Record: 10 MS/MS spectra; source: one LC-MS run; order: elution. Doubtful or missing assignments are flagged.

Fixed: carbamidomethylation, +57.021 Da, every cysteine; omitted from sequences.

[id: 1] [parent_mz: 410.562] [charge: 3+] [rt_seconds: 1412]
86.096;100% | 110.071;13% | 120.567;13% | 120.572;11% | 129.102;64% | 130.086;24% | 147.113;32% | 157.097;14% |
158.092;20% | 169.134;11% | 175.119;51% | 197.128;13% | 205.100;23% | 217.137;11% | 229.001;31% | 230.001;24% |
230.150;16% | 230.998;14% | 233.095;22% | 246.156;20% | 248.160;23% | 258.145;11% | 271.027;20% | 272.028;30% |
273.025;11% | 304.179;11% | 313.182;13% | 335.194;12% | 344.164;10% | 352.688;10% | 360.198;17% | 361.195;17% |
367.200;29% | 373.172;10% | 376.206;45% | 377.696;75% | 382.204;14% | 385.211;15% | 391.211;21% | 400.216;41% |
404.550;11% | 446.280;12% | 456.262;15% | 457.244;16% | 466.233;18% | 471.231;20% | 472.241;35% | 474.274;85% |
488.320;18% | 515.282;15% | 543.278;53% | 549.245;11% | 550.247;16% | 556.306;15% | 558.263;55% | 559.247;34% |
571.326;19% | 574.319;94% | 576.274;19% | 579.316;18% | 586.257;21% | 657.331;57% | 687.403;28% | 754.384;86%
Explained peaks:
86.096,immonium L/I
120.572,b2-18^2
129.102,y1-18
130.086,y1-17
147.113,y1
230.150,a2
248.160,y2
258.145,b2
373.172,b3
472.241,b4
515.282,a5
543.278,b5
556.306,y6-18
574.319,y6
687.403,y7
Potential peptides: {"KEDVAIGS(-18.01)SITK": 0.40, "KEDVAIGSS(-18.01)ITK": 0.40, "KEDVAIGSSIT(-18.01)K": 0.10}
These differ only in where the modification sits.

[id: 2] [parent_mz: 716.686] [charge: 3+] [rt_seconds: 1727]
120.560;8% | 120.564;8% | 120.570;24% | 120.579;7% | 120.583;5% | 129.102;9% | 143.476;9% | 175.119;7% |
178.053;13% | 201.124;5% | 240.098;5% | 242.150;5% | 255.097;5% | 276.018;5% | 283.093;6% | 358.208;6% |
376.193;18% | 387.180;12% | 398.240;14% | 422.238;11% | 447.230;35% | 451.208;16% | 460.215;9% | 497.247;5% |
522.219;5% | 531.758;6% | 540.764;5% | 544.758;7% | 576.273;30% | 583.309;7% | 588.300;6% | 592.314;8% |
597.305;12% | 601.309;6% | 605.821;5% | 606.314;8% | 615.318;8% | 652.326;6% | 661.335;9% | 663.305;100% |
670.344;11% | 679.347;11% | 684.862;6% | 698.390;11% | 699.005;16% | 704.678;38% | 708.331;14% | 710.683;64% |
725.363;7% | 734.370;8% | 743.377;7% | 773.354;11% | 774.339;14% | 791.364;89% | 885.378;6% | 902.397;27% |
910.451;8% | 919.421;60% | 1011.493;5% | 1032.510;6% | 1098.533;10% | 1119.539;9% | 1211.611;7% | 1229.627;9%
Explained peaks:
175.119,y1
201.124,internal SL
242.150,internal LQ
376.193,y3
447.230,y4
451.208,y8-18^2
460.215,y8^2
576.273,y5
606.314,b10-18^2
615.318,b10^2
663.305,y6
670.344,b11-18^2
679.347,b11^2
710.683,prec-18^3
734.370,b12-18^2
743.377,b12^2
773.354,y7-18
774.339,y7-17
791.364,y7
902.397,y8-17
910.451,b7-18
919.421,y8
1011.493,b8-18
1032.510,y9
1098.533,b9-18
1119.539,y10
1211.611,b10-18
1229.627,b10
Potential peptides: {"EEKEK(+42.01)ELTSLQQSEASNR": 0.40, "(+42.01)-EEKEKELTSLQQSEASNR": 0.25, "EEK(+42.01)EKELTSLQQSEASNR": 0.15}
These differ only in where the modification sits.

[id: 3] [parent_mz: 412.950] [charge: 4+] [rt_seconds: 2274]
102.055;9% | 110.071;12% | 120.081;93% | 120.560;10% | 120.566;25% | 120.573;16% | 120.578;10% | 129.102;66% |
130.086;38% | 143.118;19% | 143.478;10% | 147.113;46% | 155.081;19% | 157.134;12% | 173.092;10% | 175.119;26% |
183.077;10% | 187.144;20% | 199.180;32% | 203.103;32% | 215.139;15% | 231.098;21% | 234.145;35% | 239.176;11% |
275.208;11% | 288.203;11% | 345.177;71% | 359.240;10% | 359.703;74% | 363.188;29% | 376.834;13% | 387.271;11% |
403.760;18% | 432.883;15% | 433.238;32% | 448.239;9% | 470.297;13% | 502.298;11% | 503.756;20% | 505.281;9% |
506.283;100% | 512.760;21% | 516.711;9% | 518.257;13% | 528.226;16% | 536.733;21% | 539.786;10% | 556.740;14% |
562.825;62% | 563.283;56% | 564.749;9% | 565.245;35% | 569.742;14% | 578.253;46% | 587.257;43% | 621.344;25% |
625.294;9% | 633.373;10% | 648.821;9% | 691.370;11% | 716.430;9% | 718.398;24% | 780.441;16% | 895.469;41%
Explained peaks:
102.055,immonium E
120.081,immonium F
129.102,y1-18
130.086,y1-17
147.113,y1
173.092,y3-18^2
234.145,y2
345.177,y3-18
363.188,y3
470.297,b4
516.711,y9^2
528.226,b9-17^2
536.733,b9^2
578.253,b10-18^2
587.257,b10^2
Potential peptides: {"KLEVFNTSDTLESK with a calcium ion in place of two protons (+37.947 Da); the site is not settled": 0.90}

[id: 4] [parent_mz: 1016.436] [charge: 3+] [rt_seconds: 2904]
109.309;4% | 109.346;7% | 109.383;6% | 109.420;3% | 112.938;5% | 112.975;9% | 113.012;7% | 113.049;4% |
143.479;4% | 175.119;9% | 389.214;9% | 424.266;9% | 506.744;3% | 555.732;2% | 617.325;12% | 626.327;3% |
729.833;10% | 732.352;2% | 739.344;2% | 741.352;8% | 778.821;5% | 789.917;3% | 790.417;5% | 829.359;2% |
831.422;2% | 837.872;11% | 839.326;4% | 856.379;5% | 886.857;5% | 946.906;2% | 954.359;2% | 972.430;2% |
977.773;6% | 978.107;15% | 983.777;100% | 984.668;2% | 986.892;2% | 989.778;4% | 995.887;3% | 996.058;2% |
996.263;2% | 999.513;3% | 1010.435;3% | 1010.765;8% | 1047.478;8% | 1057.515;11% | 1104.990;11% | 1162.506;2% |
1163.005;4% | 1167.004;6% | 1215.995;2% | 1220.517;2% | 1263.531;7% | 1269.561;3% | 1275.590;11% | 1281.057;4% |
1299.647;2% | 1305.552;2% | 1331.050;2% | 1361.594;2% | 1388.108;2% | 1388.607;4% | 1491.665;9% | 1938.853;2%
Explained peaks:
175.119,y1
389.214,y3
424.266,b4-98
506.744,b9-98^2
555.732,b9^2
617.325,y5
626.327,b6-98
729.833,b13-98^2
732.352,y6
741.352,b7-98
778.821,b13^2
831.422,y7
837.872,b15-98^2
839.326,b7
856.379,b8-98
886.857,b15^2
946.906,b17-98^2
954.359,b8
983.777,prec-98^3
986.892,b17-18^2
995.887,b17^2
1010.435,prec-18^3
1010.765,prec-17^3
1047.478,y18^2
1057.515,y9
1104.990,y19^2
1162.506,y20^2
1163.005,y20^2 M+1
1167.004,b21-98^2
1215.995,b21^2
1263.531,y22^2
1275.590,y11
1281.057,b23-98^2
1361.594,y24-98^2
1388.108,b25-98^2
1388.607,b25-98^2 M+1
1491.665,y13
Potential peptides: {"RALT(+79.97)SDDDRPYADTDSMPEVDLDVDR": 0.90, "RALTS(+79.97)DDDRPYADTDSMPEVDLDVDR": 0.05}
These differ only in where the modification sits.

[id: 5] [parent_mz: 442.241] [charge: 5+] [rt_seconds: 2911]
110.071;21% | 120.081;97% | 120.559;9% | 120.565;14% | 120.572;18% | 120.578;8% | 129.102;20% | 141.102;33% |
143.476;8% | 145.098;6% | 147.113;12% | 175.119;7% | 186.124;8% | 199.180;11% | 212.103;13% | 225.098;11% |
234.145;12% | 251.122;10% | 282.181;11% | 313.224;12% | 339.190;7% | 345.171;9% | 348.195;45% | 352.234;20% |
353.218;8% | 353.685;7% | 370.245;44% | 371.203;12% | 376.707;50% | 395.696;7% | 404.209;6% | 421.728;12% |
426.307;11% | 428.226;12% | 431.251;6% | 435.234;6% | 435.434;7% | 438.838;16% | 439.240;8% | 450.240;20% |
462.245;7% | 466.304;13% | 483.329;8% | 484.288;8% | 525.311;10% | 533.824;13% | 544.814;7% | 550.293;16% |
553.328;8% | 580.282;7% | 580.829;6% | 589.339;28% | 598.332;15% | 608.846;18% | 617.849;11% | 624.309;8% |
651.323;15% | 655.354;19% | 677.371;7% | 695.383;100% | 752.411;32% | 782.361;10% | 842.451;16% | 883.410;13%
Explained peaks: -
Potential peptides: none found

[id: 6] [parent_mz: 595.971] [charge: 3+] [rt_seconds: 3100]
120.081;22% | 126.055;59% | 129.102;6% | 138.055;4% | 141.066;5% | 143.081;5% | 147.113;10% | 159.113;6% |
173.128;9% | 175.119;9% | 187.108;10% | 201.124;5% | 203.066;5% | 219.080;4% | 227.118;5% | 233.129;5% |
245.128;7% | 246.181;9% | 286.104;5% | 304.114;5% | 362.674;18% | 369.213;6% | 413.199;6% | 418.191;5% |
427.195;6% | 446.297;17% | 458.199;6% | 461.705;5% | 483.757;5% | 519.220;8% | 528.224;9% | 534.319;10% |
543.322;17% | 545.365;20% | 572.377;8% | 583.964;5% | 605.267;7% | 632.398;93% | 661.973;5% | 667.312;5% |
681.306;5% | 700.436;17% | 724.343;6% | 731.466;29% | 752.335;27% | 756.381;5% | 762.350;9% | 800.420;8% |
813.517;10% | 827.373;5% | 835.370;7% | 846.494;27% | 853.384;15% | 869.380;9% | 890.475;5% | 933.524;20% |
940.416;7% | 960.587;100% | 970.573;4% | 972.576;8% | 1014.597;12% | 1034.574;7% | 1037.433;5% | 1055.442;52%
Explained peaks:
120.081,immonium F
129.102,y1-18
147.113,y1
159.113,internal VS-28
173.128,internal SL-28
187.108,internal VS
201.124,internal SL
203.066,internal SD
246.181,y2
286.104,internal TSD-18
304.114,internal TSD
418.191,b7-18^2
427.195,b7^2
446.297,y4
458.199,b4
461.705,b8-18^2
519.220,b9-18^2
528.224,b9^2
545.365,y5
605.267,b5
632.398,y6
724.343,a6
731.466,y7
752.335,b6
762.350,b14-17^2
800.420,y14^2
835.370,b7-18
846.494,y8
853.384,b7
933.524,y9
940.416,b8
1034.574,y10
1037.433,b9-18
1055.442,b9
Potential peptides: {"ADDRFFTSDVSVSLVK": 0.99}

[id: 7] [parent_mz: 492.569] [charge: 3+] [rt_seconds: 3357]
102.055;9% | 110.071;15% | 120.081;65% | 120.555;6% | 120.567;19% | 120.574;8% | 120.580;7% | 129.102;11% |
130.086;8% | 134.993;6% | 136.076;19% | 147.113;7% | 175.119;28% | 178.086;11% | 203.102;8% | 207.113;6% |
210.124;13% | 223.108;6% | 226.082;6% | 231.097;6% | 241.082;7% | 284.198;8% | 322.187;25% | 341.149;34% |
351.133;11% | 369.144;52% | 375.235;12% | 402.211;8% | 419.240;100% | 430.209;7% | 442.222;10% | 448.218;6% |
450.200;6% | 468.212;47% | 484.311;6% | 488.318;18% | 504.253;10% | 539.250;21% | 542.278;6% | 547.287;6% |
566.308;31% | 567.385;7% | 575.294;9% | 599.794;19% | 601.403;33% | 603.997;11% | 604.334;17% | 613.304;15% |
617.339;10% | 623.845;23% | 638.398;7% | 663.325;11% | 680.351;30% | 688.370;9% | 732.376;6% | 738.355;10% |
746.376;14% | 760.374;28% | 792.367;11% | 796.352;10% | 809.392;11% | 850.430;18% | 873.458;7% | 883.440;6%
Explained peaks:
102.055,immonium E
120.081,immonium F
136.076,immonium Y
175.119,y1
178.086,a1
210.124,y3^2
322.187,y2
341.149,a2
351.133,b2-18
369.144,b2
402.211,y3-17
419.240,y3
450.200,b3-18
468.212,b3
539.250,b4
566.308,y4
663.325,y5-17
680.351,y5
738.355,prec^2
792.367,y6-17
796.352,b6
809.392,y6
Potential peptides: {"(+42.01)-YYVAQENFPFR": 0.90}

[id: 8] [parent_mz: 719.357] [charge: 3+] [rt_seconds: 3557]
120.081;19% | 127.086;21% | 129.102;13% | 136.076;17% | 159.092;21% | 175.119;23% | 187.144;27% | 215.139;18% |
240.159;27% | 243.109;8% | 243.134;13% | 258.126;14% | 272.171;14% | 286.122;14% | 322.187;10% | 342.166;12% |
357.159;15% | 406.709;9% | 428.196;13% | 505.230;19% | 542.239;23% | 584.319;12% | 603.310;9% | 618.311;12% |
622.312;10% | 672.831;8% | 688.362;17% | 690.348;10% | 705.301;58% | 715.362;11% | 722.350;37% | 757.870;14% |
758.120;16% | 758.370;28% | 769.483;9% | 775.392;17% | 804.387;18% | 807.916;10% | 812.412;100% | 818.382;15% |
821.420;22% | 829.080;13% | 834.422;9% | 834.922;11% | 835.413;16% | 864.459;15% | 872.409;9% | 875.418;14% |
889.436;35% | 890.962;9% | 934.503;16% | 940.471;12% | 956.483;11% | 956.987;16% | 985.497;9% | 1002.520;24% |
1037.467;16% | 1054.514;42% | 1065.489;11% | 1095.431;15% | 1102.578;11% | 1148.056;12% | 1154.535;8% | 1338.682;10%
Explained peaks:
120.081,immonium F
159.092,immonium W
175.119,y1
272.171,y2
688.362,y6
758.370,y7-17
775.392,y7
872.409,y8-17
889.436,y8
985.497,y9-17
1002.520,y9
1154.535,b9
Potential peptides: {"RSW(+15.99)M(+15.99)SDFIVLNSSESLPR": 0.35}

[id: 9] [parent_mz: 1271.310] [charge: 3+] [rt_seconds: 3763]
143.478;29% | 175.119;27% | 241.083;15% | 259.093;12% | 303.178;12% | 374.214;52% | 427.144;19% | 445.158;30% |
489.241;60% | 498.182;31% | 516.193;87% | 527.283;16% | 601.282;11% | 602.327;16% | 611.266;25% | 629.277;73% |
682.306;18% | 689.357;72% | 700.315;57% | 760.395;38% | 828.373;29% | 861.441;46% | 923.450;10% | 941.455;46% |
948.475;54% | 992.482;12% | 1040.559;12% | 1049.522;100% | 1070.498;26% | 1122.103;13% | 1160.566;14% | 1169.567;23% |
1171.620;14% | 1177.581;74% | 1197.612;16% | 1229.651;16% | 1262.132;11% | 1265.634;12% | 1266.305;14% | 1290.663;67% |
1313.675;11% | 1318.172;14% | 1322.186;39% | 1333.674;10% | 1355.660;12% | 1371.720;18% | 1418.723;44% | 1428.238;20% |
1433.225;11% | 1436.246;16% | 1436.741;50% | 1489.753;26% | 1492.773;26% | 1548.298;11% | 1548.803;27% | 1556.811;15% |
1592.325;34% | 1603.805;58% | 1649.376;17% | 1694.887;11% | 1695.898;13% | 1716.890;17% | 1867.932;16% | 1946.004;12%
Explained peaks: -
Potential peptides: no reliable match

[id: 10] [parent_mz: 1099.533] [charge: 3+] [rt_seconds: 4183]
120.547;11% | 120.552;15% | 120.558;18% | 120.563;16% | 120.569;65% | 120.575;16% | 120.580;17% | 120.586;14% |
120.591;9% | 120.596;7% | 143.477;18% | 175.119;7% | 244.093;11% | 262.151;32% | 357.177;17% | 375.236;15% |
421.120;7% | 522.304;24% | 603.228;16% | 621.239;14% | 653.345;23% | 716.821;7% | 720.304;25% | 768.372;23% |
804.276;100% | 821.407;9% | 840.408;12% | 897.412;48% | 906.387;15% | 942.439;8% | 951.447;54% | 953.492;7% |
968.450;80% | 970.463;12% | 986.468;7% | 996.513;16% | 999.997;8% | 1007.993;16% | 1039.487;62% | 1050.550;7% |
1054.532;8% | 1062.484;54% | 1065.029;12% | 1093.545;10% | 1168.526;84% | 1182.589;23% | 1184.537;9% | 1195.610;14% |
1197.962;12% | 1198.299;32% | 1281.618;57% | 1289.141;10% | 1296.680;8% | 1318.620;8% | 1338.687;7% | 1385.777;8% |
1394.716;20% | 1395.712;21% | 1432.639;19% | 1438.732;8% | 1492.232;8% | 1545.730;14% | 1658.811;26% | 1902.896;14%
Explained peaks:
175.119,y1
262.151,y2
357.177,internal LNE
375.236,y3
522.304,y4
653.345,y5
768.372,y6
821.407,b14-18^2
897.412,y7
968.450,y8
1039.487,y9
1065.029,b18^2
1168.526,y10
1195.610,y21^2
1281.618,y11
1318.620,b11
1394.716,y12
1395.712,y12 M+1
1902.896,b16
Potential peptides: {"(+43.01)-SMCSLVWRPSADILNELIEAAEDMFISR": 0.45}

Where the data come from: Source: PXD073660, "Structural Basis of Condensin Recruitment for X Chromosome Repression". Material from Caenorhabditis elegans was analysed. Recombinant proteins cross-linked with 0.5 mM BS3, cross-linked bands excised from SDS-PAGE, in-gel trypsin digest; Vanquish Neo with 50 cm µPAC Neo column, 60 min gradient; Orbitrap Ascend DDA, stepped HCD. Sample conditions: treatment: BS3 cross-linking; dose: 0.5 mM BS3; extract: in-gel trypsin digest of cross-linked bands. The digest was prepared with trypsin. Measurements were performed with Orbitrap Ascend as the instrument.